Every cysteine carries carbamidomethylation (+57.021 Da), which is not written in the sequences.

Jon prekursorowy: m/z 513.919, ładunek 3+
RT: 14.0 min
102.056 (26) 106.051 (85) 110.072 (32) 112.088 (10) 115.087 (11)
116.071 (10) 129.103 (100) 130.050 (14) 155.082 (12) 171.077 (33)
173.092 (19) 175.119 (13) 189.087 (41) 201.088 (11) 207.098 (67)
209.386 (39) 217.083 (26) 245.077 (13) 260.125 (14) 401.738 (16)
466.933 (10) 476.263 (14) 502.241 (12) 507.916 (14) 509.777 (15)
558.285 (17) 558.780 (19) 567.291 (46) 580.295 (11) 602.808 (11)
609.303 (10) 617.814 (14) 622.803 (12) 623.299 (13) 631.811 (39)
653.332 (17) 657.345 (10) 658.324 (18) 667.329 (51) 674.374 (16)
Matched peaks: y1 +S = 106.051, y2 +T = 207.098, b6 = 674.374, b7^2+ +K = 401.738, b9^2+ +DT = 509.777, b10^2+ +D = 567.291, b11^2+ +E = 631.811, b12^2+ +A = 667.329, y2-H2O = 189.087, y3-H2O = 260.125, b6-NH3 = 657.345, b10-H2O^2+ = 558.285, b10-NH3^2+ = 558.780, b11-H2O^2+ = 622.803, b11-NH3^2+ = 623.299, b12-H2O^2+ = 658.324, parent-H2O^3+ = 507.916, int. AT-H2O = 155.082, int. AT = 173.092, int. EA = 201.088, int. DT = 217.083, int. DE = 245.077, Imm-E = 102.056, Imm-R-NH3 = 112.088
Ranking:
1) KARNFGKDTDEATS (99%)
Mods: none
Molecular formula: C63H102N20O25
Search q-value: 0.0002
Precursor neutral mass: 1538.735 Da
Residues the ladder does not order: K1-G6, D8-T9

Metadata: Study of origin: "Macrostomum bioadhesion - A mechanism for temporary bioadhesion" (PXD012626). Species sampled: Macrostomum lignano. Proteins were cut into peptides with Lys-N. Precursors were fragmented using HCD; instrument: Q Exactive.